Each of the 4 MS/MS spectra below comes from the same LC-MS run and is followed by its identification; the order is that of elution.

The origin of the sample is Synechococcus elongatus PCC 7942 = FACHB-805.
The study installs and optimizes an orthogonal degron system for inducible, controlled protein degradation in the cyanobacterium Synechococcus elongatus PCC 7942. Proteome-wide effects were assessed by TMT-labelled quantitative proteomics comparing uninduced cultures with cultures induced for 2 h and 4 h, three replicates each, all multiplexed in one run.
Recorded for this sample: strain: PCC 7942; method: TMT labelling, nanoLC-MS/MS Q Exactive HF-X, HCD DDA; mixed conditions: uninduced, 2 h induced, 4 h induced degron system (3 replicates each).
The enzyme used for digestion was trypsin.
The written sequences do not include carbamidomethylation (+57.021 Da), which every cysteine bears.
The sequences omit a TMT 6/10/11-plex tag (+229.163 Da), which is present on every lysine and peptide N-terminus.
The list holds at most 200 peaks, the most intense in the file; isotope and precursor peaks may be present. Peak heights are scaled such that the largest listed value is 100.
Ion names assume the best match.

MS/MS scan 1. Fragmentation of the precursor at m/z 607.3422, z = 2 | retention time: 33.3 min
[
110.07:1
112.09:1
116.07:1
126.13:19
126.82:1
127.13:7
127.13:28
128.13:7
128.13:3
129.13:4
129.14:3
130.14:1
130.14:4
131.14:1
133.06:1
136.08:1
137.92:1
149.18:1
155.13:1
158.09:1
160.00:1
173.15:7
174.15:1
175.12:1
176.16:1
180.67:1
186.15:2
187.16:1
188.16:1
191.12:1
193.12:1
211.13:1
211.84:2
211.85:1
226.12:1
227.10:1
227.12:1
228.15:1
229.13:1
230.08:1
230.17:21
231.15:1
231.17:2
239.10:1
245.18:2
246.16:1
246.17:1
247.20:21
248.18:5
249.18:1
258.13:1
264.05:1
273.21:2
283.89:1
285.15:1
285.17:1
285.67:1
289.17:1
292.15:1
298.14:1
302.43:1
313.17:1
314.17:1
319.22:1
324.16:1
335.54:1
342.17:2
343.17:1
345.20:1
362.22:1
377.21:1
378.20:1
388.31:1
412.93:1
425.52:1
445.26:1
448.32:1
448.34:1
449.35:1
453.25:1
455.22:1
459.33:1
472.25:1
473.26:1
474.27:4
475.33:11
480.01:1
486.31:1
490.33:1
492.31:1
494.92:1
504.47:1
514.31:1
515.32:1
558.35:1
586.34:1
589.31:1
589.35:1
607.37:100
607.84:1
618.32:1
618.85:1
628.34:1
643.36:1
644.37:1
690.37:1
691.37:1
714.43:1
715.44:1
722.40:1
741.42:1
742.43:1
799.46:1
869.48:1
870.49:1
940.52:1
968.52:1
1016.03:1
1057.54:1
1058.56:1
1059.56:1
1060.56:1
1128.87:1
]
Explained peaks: 175.12 is y1 +R; 246.16 is y2 +A; 472.25 is y4 +PE; 628.34 is y6 +GV; 741.42 is y7 +I; 869.48 is y8 +Q; 345.20 is b1 +D; 473.26 is b2 +Q; 586.34 is b3 +I; 643.36 is b4 +G; 742.43 is b5 +V; 968.52 is b7 +PE; 158.09 is y1-17; 229.13 is y2-17; 455.22 is y4-17; 445.26 is a2; 558.35 is a3; 714.43 is a5; 112.09 is imm. R-17; 230.17 is whole tag; 126.13 is reporter; 127.13 is reporter; 127.13 is reporter; 128.13 is reporter; 128.13 is reporter; 129.13 is reporter; 129.14 is reporter; 130.14 is reporter; 130.14 is reporter; 131.14 is reporter; 231.17 is whole tag iso1; 644.37 is b4 iso1; 715.44 is a5 iso1; 870.49 is y8 iso1
Putative peptide: DQIGVPEAR, highly likely, 90%
Mods: only the fixed ones
Elemental formula: C49[13C]4H89N14[15N]O17
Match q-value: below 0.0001

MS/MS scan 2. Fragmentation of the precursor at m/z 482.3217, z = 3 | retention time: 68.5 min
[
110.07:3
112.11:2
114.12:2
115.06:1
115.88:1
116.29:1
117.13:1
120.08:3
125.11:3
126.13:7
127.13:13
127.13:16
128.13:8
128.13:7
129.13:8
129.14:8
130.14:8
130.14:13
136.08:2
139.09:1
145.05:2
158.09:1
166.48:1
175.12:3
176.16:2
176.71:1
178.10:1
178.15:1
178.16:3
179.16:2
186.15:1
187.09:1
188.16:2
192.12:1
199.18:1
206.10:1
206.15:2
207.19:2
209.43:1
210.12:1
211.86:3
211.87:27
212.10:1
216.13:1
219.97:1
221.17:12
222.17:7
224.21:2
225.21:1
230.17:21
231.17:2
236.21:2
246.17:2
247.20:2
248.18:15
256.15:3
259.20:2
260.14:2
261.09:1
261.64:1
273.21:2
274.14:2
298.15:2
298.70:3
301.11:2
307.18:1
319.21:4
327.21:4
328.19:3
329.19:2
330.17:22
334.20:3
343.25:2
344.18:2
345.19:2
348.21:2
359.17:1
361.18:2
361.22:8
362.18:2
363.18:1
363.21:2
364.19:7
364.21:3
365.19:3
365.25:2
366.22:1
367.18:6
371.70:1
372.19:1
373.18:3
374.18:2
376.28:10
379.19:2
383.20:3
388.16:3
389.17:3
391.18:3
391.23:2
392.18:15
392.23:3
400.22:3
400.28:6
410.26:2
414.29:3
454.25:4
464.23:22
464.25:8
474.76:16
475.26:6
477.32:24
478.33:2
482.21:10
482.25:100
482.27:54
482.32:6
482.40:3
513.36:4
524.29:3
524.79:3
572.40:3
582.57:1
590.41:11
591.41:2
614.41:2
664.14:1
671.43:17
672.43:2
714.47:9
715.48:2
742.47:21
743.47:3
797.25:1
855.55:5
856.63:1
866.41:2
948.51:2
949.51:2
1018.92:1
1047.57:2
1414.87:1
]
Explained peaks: 376.28 is y1 +K; 477.32 is y2 +T; 590.41 is y3 +L; 343.25 is b1 +I; 400.28 is b2 +G; 513.36 is b3 +I; 614.41 is b4 +T; 671.43 is b5 +G; 742.47 is b6 +A; 855.55 is b7 +I; 572.40 is y3-18; 714.47 is a6; 482.32 is prec^3; 230.17 is whole tag; 126.13 is reporter; 127.13 is reporter; 127.13 is reporter; 128.13 is reporter; 128.13 is reporter; 129.13 is reporter; 129.14 is reporter; 130.14 is reporter; 130.14 is reporter; 231.17 is whole tag iso1; 478.33 is y2 iso1; 591.41 is y3 iso1; 672.43 is b5 iso1; 715.48 is a6 iso1; 743.47 is b6 iso1
Putative peptide: IGITGAILTK, almost certain, 99%
Mods: only the fixed ones
Elemental formula: C61[13C]8H123N13[15N]2O17
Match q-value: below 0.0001

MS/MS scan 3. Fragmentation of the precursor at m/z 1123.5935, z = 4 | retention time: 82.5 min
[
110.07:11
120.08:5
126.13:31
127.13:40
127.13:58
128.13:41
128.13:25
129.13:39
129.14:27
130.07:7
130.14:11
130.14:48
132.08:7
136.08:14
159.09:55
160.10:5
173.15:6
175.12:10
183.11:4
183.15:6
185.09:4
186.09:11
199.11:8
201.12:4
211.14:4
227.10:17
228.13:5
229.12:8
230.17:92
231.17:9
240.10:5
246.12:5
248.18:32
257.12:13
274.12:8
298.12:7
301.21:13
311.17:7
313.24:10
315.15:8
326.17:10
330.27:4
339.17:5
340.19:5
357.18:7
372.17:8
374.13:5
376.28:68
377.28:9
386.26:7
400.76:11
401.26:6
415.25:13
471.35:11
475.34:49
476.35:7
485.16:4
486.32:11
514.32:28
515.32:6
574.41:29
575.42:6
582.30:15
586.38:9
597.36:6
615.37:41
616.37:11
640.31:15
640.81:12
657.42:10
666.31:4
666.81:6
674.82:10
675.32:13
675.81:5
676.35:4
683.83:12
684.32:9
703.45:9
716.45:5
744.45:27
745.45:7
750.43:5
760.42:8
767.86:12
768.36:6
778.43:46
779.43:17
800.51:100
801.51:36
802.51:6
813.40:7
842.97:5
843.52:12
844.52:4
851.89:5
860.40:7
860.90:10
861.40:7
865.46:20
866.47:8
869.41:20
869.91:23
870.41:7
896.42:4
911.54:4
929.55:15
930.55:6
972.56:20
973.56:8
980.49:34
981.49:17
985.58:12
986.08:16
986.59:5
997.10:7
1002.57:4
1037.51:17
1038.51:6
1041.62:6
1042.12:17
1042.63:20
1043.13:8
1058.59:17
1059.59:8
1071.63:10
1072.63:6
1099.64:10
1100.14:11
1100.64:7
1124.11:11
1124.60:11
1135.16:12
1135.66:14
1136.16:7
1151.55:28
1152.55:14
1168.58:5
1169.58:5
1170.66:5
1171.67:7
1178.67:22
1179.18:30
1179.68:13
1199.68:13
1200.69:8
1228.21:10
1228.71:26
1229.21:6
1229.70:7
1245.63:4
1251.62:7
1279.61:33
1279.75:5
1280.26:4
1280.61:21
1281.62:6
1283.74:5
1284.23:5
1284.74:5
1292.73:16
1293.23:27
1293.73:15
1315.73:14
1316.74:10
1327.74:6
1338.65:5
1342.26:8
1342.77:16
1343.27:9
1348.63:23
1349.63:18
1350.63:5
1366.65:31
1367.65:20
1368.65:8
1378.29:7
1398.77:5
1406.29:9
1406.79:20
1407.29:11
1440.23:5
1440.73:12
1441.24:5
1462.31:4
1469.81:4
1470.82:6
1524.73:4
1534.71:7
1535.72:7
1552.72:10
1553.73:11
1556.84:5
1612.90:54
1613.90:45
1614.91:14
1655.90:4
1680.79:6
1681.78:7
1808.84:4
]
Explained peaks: 376.28 is y1 +K; 475.34 is y2 +V; 574.41 is y3 +V; 703.45 is y4 +E; 800.51 is y5 +P; 400.76 is y5^2; 929.55 is y6 +E; 1058.59 is y7 +E; 1171.67 is y8 +I; 1228.71 is y9 +G; 1315.73 is y10 +S; 1612.90 is y13 +PSI; 985.58 is y14^2 +K; 1042.12 is y15^2 +L; 1099.64 is y16^2 +D; 1135.16 is y17^2 +A; 1178.67 is y18^2 +S; 1228.21 is y19^2 +V; 1292.73 is y20^2 +E; 1342.26 is y21^2 +V; 1406.29 is y23^2 +GA; 301.21 is b1 +A; 415.25 is b2 +N; 514.32 is b3 +V; 615.37 is b4 +T; 778.43 is b5 +Y; 865.46 is b6 +S; 980.49 is b7 +D; 1037.51 is b8 +G; 1151.55 is b9 +N; 1279.61 is b10 +Q; 1366.65 is b11 +S; 1552.72 is b12 +W; 1680.79 is b13 +Q; 1808.84 is b15 +GA; 1440.23 is b23^2; 911.54 is y6-18; 597.36 is b4-18; 760.42 is b5-18; 1348.63 is b11-18; 1534.71 is b12-18; 486.32 is a3; 750.43 is a5; 1251.62 is a10; 1338.65 is a11; 1524.73 is a12; 183.11 is int VT-18; 185.09 is int PS; 186.09 is int QG; 199.11 is int EP-28; 201.12 is int VT; 227.10 is int EP; 228.13 is int GAV; 229.12 is int VE; 246.12 is int SW-28; 257.12 is int QGA; 274.12 is int SW; 315.15 is int WQ; 326.17 is int PEV; 357.18 is int GAVE; 372.17 is int WQG; 374.13 is int SDGN; 471.35 is int LK; 586.38 is int DLK; 657.42 is int ADLK; 136.08 is imm. Y; 159.09 is imm. W; 230.17 is whole tag; 126.13 is reporter; 127.13 is reporter; 127.13 is reporter; 128.13 is reporter; 128.13 is reporter; 129.13 is reporter; 129.14 is reporter; 130.14 is reporter; 130.14 is reporter; 160.10 is imm. W iso1; 231.17 is whole tag iso1; 377.28 is y1 iso1; 401.26 is y5^2 iso1; 476.35 is y2 iso1; 515.32 is b3 iso1; 575.42 is y3 iso1; 616.37 is b4 iso1; 779.43 is b5 iso1; 801.51 is y5 iso1; 802.51 is y5 iso2; 866.47 is b6 iso1; 930.55 is y6 iso1; 981.49 is b7 iso1; 986.08 is y14^2 iso1; 986.59 is y14^2 iso2; 1038.51 is b8 iso1; 1042.63 is y15^2 iso1; 1043.13 is y15^2 iso2; 1059.59 is y7 iso1; 1100.14 is y16^2 iso1; 1100.64 is y16^2 iso2; 1135.66 is y17^2 iso1; 1136.16 is y17^2 iso2; 1152.55 is b9 iso1; 1179.18 is y18^2 iso1; 1179.68 is y18^2 iso2; 1229.70 is y9 iso1; 1280.61 is b10 iso1; 1281.62 is b10 iso2; 1293.23 is y20^2 iso1; 1293.73 is y20^2 iso2; 1316.74 is y10 iso1; 1342.77 is y21^2 iso1; 1343.27 is y21^2 iso2; 1349.63 is b11-18 iso1; 1350.63 is b11-18 iso2; 1367.65 is b11 iso1; 1368.65 is b11 iso2; 1406.79 is y23^2 iso1; 1407.29 is y23^2 iso2; 1440.73 is b23^2 iso1; 1441.24 is b23^2 iso2; 1535.72 is b12-18 iso1; 1553.73 is b12 iso1; 1613.90 is y13 iso1; 1614.91 is y13 iso2; 1681.78 is b13 iso1
Putative peptide: ANVTYSDGNQSWQGAVEVSADLKPSISGIEEPEVVK, almost certain, 99%
Mods: only the fixed ones
Elemental formula: C189[13C]12H319N46[15N]3O66
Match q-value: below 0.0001

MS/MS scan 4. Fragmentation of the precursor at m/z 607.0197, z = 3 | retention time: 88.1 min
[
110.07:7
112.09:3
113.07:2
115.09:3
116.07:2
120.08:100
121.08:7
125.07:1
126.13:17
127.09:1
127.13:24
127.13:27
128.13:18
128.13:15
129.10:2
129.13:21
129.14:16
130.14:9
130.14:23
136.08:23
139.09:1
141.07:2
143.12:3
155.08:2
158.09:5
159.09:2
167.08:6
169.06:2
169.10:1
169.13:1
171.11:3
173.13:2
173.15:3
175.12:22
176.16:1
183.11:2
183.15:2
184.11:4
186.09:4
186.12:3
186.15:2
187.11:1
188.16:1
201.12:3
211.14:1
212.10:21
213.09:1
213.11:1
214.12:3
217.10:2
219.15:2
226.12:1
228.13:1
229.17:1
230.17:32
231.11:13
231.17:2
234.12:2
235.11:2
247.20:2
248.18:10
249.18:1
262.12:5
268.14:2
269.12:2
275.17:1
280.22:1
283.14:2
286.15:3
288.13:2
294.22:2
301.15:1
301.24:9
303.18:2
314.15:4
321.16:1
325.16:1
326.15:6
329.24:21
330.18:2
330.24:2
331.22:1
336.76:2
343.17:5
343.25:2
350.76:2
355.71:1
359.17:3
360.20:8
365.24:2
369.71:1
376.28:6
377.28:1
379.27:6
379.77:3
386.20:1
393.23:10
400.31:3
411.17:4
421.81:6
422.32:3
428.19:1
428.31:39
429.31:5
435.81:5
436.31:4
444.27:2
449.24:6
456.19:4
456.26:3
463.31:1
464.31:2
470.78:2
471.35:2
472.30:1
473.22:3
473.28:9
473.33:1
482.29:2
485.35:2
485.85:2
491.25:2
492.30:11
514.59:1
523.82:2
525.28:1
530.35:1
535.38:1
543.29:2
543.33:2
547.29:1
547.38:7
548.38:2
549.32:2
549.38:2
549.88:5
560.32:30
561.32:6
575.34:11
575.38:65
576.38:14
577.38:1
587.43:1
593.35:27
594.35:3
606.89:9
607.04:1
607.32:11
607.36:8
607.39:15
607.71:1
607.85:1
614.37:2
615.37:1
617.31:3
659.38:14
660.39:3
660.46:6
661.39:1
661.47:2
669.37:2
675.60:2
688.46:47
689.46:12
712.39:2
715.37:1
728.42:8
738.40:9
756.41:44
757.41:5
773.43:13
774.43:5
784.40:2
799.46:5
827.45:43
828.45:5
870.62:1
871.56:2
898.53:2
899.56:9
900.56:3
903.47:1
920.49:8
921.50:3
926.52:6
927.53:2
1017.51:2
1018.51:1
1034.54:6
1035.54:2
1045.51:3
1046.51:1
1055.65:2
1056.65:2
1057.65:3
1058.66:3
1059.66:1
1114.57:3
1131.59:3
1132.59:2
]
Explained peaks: 175.12 is y1 +R; 303.18 is y2 +Q; 360.20 is y3 +G; 473.28 is y4 +L; 560.32 is y5 +S; 659.38 is y6 +V; 773.43 is y7 +N; 920.49 is y8 +F; 1034.54 is y9 +N; 1131.59 is y10 +P; 329.24 is b1 +V; 428.31 is b2 +V; 575.38 is b3 +F; 688.46 is b4 +L; 899.56 is b6 +PN; 158.09 is y1-17; 286.15 is y2-17; 343.17 is y3-17; 456.26 is y4-17; 543.29 is y5-17; 903.47 is y8-17; 1017.51 is y9-17; 1114.57 is y10-17; 301.24 is a1; 400.31 is a2; 547.38 is a3; 660.46 is a4; 871.56 is a6; 143.12 is int LG-28; 169.10 is int VS-18; 171.11 is int LG; 173.13 is int SL-28; 183.11 is int SL-18; 183.15 is int LP-28; 184.11 is int PN-28; 186.09 is int GQ; 186.12 is int NV-28; 187.11 is int VS; 201.12 is int SL; 211.14 is int LP; 212.10 is int PN; 214.12 is int NV; 234.12 is int NF-28; 262.12 is int NF; 283.14 is int NVS-18; 301.15 is int NVS; 359.17 is int PNF; 386.20 is int SLGQ; 473.22 is int PNFN; 112.09 is imm. R-17; 120.08 is imm. F; 230.17 is whole tag; 126.13 is reporter; 127.13 is reporter; 127.13 is reporter; 128.13 is reporter; 128.13 is reporter; 129.13 is reporter; 129.14 is reporter; 130.14 is reporter; 130.14 is reporter; 121.08 is imm. F iso1; 213.11 is int PN iso1; 231.17 is whole tag iso1; 330.24 is b1 iso1; 429.31 is b2 iso1; 548.38 is a3 iso1; 561.32 is y5 iso1; 576.38 is b3 iso1; 577.38 is b3 iso2; 660.39 is y6 iso1; 661.39 is y6 iso2; 661.47 is a4 iso1; 689.46 is b4 iso1; 774.43 is y7 iso1; 900.56 is b6 iso1; 921.50 is y8 iso1; 1018.51 is y9-17 iso1; 1035.54 is y9 iso1; 1132.59 is y10 iso1
Putative peptide: VVFLPNFNVSLGQR, almost certain, 99%
Mods: only the fixed ones
Elemental formula: C82[13C]4H136N21[15N]O21
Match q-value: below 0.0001